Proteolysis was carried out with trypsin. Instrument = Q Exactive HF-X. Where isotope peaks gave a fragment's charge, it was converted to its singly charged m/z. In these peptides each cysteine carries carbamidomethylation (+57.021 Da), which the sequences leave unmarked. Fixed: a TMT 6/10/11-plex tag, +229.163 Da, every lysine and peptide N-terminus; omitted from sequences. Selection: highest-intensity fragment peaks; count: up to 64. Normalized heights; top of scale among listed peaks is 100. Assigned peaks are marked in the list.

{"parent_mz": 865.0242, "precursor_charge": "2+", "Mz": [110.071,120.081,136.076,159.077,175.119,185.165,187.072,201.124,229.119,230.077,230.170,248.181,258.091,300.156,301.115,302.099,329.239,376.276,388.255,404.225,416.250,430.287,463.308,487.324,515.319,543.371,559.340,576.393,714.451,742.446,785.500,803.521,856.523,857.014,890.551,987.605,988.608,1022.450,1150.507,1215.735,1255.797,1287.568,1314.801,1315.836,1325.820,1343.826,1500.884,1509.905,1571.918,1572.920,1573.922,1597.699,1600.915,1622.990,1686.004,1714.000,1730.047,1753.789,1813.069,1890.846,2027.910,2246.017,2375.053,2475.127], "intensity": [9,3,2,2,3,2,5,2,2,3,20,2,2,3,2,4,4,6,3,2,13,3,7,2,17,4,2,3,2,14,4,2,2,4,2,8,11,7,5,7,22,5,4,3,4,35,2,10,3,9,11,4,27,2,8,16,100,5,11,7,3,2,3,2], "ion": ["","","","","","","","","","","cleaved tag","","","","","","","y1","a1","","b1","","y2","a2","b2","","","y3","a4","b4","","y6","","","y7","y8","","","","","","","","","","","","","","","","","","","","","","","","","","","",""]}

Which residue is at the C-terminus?
Lysine, i.e. K.

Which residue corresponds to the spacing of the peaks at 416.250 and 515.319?
The step is 99.069; valine (V) has residue mass 99.068 and matches it.

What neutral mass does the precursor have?
In daltons, 1728.034, from (m/z − 1.00728) × 2.

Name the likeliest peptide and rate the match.
WVINPSGGLISK
Reliability: 0.99

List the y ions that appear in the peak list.
y1, y2, y3, y6, y7 and y8.

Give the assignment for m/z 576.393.
m/z 576.393: y3, the last 3 residues (ISK), charge 1+.

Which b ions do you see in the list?
b1, b2 and b4.